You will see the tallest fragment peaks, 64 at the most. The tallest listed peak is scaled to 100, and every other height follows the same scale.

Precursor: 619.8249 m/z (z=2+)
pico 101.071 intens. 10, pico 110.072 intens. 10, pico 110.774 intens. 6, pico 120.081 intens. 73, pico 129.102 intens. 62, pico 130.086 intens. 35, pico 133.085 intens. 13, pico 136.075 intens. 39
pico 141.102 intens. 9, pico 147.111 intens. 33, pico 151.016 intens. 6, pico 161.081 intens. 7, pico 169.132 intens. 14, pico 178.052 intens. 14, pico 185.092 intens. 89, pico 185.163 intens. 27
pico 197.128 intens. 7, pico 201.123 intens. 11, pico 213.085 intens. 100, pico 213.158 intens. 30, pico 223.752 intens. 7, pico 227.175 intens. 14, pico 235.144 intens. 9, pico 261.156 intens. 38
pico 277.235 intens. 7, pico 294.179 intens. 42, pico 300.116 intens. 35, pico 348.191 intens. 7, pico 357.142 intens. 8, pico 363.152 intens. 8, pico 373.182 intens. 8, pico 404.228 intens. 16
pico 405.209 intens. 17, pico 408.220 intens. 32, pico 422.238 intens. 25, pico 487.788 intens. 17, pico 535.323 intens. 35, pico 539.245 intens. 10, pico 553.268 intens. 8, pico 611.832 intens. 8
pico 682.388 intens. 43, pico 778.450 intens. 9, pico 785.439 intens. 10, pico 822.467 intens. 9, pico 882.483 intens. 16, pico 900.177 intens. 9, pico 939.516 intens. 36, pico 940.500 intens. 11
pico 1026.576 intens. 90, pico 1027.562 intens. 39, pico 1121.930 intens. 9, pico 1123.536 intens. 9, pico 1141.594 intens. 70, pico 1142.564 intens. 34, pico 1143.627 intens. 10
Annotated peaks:
101.071  imm Q
120.081  imm F
129.102  y1-H2O
130.086  y1-NH3
147.111  y1
185.092  a2
201.123  SL internal
213.085  b2
261.156  LF internal
294.179  y2
300.116  b3
348.191  SLF internal
357.142  b4
404.228  y3-H2O
405.209  y3-NH3
422.238  y3
535.323  y4
539.245  b6-H2O
682.388  y5
778.450  y6-NH3
939.516  y8
1026.576  y9
1141.594  y10
Peptide: PDSGSLFLQFK, probability 99%
Mods: none
Molecular formula: C58H87N13O17
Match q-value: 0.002
Peptide ends: one end was not made by the enzyme

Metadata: organism=Bacillus subtilis. The study compares the proteome of Bacillus subtilis grown in two biofilm modes, pellicle biofilm and swarming, and the bacterial response to cerium oxide and SiO2 nanoparticles at high and low concentrations in each mode. Shotgun proteomics was used to find differences linked to growth mode, such as sporulation, and to nanoparticle exposure, such as iron homeostasis. The sample: strain: NCIB3610. Digested with trypsin. Source instrument: Q Exactive.